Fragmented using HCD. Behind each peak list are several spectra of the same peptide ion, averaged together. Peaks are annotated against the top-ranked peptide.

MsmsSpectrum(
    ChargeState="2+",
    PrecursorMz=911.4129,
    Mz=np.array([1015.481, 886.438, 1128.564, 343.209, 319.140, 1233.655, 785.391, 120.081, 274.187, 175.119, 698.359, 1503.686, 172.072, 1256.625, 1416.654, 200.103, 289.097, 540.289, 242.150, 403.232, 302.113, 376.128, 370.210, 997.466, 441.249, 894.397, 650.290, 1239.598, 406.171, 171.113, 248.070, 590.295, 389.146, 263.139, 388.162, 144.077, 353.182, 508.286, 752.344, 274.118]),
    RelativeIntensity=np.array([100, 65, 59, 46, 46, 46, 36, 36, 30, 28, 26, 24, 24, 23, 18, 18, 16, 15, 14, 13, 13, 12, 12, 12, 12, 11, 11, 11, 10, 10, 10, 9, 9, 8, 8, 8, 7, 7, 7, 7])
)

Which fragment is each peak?
175.119 -> y1 +R, 274.187 -> y2 +V, 403.232 -> y3 +E, 540.289 -> y4 +H, 698.359 -> y6 +GT, 785.391 -> y7 +S, 886.438 -> y8 +T, 1015.481 -> y9 +E, 1128.564 -> y10 +I, 1256.625 -> y11 +Q, 1416.654 -> y12 +C[Carbamidomethyl], 1503.686 -> y13 +S, 752.344 -> y13++, 172.072 -> b2 +NG, 319.140 -> b3 +F, 406.171 -> b4 +S, 997.466 -> y9-H2O, 1239.598 -> y11-NH3, 302.113 -> b3-NH3, 388.162 -> b4-H2O, 389.146 -> b4-NH3, 144.077 -> a2, 242.150 -> int(QI), 248.070 -> int(SC[Carbamidomethyl]), 289.097 -> int(C[Carbamidomethyl]Q), 376.128 -> int(SC[Carbamidomethyl]Q), 120.081 -> immonium F

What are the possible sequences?
  NGFSC[Carbamidomethyl]QIETSGTHEVR: 99%

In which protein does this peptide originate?
7-carboxy-7-deazaguanine synthase (queE, P64554), residues 111 to 126.

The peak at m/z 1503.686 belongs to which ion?
m/z 1503.686 represents y13, namely the last 13 residues (SCQIETSGTHEVR), charge 1+.

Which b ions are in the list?
b2, b3 and b4.